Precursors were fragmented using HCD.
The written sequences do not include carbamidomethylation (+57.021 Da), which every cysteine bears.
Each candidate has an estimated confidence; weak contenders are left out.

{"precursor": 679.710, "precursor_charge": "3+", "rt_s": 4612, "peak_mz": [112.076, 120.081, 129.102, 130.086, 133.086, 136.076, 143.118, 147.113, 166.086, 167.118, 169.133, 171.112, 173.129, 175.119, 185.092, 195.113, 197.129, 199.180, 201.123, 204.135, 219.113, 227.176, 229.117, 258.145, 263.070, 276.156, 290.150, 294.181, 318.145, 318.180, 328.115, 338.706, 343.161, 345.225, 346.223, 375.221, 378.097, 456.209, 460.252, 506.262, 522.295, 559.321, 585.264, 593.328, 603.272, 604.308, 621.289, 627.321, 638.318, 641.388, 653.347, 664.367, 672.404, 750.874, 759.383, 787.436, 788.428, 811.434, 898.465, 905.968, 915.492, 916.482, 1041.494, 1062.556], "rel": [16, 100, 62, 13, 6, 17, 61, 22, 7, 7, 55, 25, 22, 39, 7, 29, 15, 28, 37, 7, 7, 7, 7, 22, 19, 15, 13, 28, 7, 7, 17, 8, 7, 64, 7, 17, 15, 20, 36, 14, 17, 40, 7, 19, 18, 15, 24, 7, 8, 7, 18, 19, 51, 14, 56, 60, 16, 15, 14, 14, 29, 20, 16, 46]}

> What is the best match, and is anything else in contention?
LIPPVPDDKFQDLVDAVR - very likely

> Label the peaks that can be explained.
120.081 imm F; 143.118 internal AV-CO; 167.118 internal PP-CO; 169.133 internal PV-CO; 171.112 internal AV; 175.119 y1; 195.113 internal PP; 197.129 internal PV; 199.180 a2; 201.123 internal DL-CO; 227.176 b2; 229.117 internal DL; 294.181 internal PPV; 328.115 internal PDD; 345.225 y3; 456.209 internal PDDK; 460.252 y4; 506.262 internal PPVPD; 559.321 y5; 621.289 internal PPVPDD; 653.347 y11 2+; 672.404 y6; 750.874 y13-NH3 2+; 759.383 y13 2+; 787.436 y7; 898.465 y8-NH3; 905.968 y16 2+; 915.492 y8; 1062.556 y9